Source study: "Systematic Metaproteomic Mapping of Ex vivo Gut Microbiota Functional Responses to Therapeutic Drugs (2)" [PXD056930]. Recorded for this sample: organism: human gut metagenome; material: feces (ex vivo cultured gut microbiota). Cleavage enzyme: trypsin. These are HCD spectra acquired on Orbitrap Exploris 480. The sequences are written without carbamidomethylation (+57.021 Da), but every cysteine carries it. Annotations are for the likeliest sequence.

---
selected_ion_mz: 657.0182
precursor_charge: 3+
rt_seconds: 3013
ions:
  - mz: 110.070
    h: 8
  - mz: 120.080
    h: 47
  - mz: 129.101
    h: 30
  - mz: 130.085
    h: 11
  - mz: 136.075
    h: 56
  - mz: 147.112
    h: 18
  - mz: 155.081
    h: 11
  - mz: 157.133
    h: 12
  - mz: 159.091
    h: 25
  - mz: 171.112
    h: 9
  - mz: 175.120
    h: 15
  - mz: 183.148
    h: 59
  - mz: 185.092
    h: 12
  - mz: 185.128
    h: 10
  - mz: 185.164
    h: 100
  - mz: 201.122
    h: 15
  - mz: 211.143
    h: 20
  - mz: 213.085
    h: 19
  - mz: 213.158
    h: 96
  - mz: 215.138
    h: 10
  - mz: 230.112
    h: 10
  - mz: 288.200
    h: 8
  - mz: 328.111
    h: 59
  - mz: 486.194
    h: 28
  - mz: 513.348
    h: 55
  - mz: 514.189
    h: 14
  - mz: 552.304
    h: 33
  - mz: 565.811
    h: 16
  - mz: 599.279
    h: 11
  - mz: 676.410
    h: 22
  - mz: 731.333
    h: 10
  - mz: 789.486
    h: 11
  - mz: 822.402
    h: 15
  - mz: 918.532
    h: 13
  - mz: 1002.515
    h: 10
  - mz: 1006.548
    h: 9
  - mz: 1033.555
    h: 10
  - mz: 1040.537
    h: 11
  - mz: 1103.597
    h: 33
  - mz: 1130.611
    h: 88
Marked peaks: y1-H2O 129.101, y1-NH3 130.085, imm Y 136.075, y1 147.112, imm W 159.091, int(LP-CO) 183.148, int(PD-CO) 185.092, a2 185.164, int(LP) 211.143, int(PD) 213.085, b2 213.158, int(PDD) 328.111, y4 513.348, int(PDDW) 514.189, y9^2 565.811, y5 676.410, y6 789.486, y13^2 822.402, y7 918.532, y8 1033.555, y9 1130.611
Top hit: LVLPDDWPDELYPLRK [0.99]
Chemical formula: C93H141N21O26 | Monoisotopic mass: 1968.0357 Da | Mass error: -1.5 ppm | Matched intensity: 71% | Backbone bonds with an ion: 9 of 15 | Observed mass: 1968.033 Da